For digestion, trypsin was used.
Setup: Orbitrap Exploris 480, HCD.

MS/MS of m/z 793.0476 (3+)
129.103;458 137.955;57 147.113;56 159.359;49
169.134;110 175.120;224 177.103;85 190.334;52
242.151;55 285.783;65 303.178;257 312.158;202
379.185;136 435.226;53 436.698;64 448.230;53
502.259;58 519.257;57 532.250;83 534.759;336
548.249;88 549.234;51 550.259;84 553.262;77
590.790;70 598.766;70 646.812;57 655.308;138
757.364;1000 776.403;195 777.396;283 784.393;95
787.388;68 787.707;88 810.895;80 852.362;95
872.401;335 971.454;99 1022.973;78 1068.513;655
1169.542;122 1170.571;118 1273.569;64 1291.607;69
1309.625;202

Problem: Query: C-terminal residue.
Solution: Arginine (R).

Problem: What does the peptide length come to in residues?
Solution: Residues: 21.

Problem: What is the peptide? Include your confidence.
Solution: GFKDSMGEKDITPVDPQNDQR
Est. probability: 0.99
Other candidates: none close

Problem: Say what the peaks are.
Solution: [(175.120, "y1"), (303.178, "y2"), (532.250, "y4"), (757.364, "y6"), (379.185, "y6++"), (872.401, "y7"), (436.698, "y7++"), (971.454, "y8"), (1068.513, "y9"), (534.759, "y9++"), (1022.973, "y18++"), (852.362, "b8"), (548.249, "b10++"), (1309.625, "b12"), (655.308, "b12++"), (810.895, "b15++"), (1291.607, "b12-H2O"), (177.103, "a2"), (312.158, "internal PVD")]

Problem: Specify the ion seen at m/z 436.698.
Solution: For m/z 436.698, the assignment is y7++: the last 7 residues (DPQNDQR), charge 2+.

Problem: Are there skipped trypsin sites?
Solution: Yes: after K3 and K9 (2 in all).